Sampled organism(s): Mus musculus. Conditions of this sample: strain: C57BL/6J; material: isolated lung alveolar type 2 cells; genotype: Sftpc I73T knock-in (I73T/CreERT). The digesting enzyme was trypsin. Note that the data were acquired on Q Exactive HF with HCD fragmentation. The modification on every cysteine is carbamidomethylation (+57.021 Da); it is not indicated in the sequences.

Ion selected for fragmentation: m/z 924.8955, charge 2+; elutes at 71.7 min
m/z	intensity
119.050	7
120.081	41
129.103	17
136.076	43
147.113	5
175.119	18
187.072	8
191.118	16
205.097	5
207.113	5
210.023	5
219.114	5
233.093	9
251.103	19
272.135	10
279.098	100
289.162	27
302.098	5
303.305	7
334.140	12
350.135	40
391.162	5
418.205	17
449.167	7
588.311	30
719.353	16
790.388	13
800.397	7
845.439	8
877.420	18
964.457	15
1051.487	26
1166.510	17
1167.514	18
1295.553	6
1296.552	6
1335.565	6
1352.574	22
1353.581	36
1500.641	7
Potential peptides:
1. YDAFGEDSSSAMGIENR (prob. 99%)
Calculated mass: 1847.7632 Da
Mass error: +7.2 ppm
Matched intensity: 88%
Bonds covered: 14 of 16
Source protein: Nucleolar protein 58 (Nop58, Q6DFW4)
Residues: 372-388
Precursor neutral mass: 1847.776 Da
Residues whose order the peaks leave open: Y1-D2, G13-I14
Peak assignments:
119.050	7	unknown
120.081	41	F immonium
129.103	17	unknown
136.076	43	Y immonium
147.113	5	unknown
175.119	18	y(1)
187.072	8	DA internal
191.118	16	AF-CO internal
205.097	5	FG internal
207.113	5	unknown
210.023	5	unknown
219.114	5	AF internal
233.093	9	unknown
251.103	19	a(2)
272.135	10	y(2)-NH3
279.098	100	b(2)
289.162	27	y(2)
302.098	5	GED internal
303.305	7	unknown
334.140	12	DAF internal
350.135	40	b(3)
391.162	5	DAFG internal
418.205	17	y(3)
449.167	7	FGED internal
588.311	30	y(5)
719.353	16	y(6)
790.388	13	y(7)
800.397	7	unknown
845.439	8	unknown
877.420	18	y(8)
964.457	15	y(9)
1051.487	26	y(10)
1166.510	17	y(11)
1167.514	18	y(11)+i
1295.553	6	y(12)
1296.552	6	y(12)+i
1335.565	6	unknown
1352.574	22	y(13)
1353.581	36	y(13)+i
1500.641	7	unknown